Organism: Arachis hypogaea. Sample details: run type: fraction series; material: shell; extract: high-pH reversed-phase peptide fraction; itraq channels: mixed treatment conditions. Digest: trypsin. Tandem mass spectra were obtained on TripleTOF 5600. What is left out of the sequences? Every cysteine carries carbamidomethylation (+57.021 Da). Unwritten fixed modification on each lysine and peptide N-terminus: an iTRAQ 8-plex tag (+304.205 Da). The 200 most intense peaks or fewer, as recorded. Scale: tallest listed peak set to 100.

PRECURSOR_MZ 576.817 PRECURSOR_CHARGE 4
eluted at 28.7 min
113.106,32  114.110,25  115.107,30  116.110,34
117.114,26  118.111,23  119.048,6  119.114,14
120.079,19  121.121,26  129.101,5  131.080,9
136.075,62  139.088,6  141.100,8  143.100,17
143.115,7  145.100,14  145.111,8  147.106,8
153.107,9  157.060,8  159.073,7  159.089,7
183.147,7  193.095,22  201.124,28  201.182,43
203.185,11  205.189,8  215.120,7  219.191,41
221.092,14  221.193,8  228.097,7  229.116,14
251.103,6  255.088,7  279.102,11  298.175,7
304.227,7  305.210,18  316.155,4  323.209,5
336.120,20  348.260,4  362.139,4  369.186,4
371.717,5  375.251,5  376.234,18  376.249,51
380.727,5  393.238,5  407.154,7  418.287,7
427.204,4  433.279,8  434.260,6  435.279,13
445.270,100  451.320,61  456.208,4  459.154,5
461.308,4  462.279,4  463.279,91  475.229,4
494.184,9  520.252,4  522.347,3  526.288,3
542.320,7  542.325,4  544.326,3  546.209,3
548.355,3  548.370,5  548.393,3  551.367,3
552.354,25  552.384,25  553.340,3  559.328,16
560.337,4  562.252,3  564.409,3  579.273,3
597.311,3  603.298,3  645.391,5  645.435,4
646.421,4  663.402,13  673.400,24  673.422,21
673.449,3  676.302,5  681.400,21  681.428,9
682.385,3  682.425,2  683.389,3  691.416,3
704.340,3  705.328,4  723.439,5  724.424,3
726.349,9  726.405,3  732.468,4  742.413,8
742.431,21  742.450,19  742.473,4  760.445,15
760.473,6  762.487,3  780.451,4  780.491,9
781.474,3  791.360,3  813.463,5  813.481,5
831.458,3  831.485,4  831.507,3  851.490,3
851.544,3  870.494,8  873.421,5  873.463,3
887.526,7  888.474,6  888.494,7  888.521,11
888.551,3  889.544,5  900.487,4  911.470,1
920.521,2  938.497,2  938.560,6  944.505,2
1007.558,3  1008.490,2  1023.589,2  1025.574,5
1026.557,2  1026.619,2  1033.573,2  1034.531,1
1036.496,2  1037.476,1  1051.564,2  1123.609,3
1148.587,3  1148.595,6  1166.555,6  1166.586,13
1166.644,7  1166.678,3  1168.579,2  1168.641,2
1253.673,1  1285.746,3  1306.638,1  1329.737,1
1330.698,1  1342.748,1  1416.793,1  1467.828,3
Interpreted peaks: 451.320 [y1 +K] | 681.400 [y3 +ET] | 780.491 [y4 +V] | 938.560 [y6 +SA] | 1025.574 [y7 +S] | 1253.673 [y9 +DL] | 376.249 [b1 +A] | 463.279 [b2 +S] | 673.422 [b4 +PL] | 760.445 [b5 +S] | 831.485 [b6 +A] | 888.521 [b7 +G] | 1051.564 [b8 +Y] | 1166.586 [b9 +D] | 663.402 [y3-H2O] | 920.521 [y6-H2O] | 1007.558 [y7-H2O] | 445.270 [b2-H2O] | 542.325 [b3-H2O] | 742.431 [b5-H2O] | 813.481 [b6-H2O] | 870.494 [b7-H2O] | 1033.573 [b8-H2O] | 1148.595 [b9-H2O] | 348.260 [a1] | 435.279 [a2] | 193.095 [int GY-CO] | 201.124 [int LS] | 221.092 [int GY] | 229.116 [int DL] | 298.175 [int SPL] | 336.120 [int GYD] | 407.154 [int AGYD] | 136.075 [imm Y] | 305.210 [whole tag] | 113.106 [reporter ion] | 114.110 [reporter ion] | 115.107 [reporter ion] | 116.110 [reporter ion] | 117.114 [reporter ion] | 118.111 [reporter ion] | 119.114 [reporter ion] | 121.121 [reporter ion]
Top hit: ASPLSAGYDLSSAVETK
Confidence in the match: almost certain, 99%
Competing matches: n/a
Formula: C87[13C]14H166N24[15N]2O34
Monoisotopic mass: 2303.2470 Da
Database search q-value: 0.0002
Observed mass: 2303.239 Da
Residues whose order the peaks leave open: P3-L4, S12-A13, E15-T16